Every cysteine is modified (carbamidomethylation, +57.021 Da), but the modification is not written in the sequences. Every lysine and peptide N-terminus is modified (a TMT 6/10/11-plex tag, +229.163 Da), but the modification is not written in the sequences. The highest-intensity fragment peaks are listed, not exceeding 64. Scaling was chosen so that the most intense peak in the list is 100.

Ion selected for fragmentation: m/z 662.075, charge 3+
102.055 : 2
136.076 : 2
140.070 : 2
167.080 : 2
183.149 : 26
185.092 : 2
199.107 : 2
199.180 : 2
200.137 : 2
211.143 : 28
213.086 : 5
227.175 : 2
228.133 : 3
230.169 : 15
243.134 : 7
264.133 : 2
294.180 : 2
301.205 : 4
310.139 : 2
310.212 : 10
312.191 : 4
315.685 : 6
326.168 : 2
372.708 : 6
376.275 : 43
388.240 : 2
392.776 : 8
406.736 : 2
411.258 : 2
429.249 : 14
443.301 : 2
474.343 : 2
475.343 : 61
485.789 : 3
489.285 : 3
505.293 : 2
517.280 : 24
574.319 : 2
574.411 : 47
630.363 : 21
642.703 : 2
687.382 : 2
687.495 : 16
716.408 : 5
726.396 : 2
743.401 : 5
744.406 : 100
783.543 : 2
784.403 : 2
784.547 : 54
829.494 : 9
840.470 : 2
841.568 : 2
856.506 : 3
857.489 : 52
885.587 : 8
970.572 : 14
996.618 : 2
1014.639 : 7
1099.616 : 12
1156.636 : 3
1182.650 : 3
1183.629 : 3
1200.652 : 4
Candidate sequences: {"ASELNLLETPLVVK": "99%"}
Modified residues: only the fixed ones
Chemical formula: C85[13C]8H160N18[15N]2O26
Monoisotopic mass: 1983.2022 Da
Intensity explained: 88%
Backbone bonds with an ion: 13 of 13
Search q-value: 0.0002
Protein match: AT-hook containing transcription factor 1 (AHCTF1, A0A8V0Y5R2)
Protein positions: 1167-1180
Order not shown by the fragments: none
Peak labels:
376.275  y1 +K
475.343  y2 +V
574.411  y3 +V
687.495  y4 +L
784.547  y5 +P
392.776  y5^2+
885.587  y6 +T
443.301  y6^2+
1014.639  y7 +E
301.205  b1 +A
388.240  b2 +S
517.280  b3 +E
630.363  b4 +L
744.406  b5 +N
857.489  b6 +L
970.572  b7 +L
1099.616  b8 +E
996.618  y7-H2O
726.396  b5-H2O
840.470  b6-NH3
1182.650  b9-H2O
1183.629  b9-NH3
489.285  a3
716.408  a5
829.494  a6
183.149  int PL-CO
199.107  int TP
199.180  int LL-CO
200.137  int LN-CO
211.143  int PL
227.175  int LL
228.133  int LN
243.134  int EL
294.180  int TPL-H2O
310.212  int PLV
312.191  int TPL
411.258  int TPLV
102.055  E immonium
230.169  tag ion

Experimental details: organism=Gallus gallus. Experimental condition: strain: specific-pathogen-free chicken; material: bursa of Fabricius; fraction: 5. The proteins underwent trypsin digestion. Instrument and fragmentation method: Q Exactive Plus, HCD.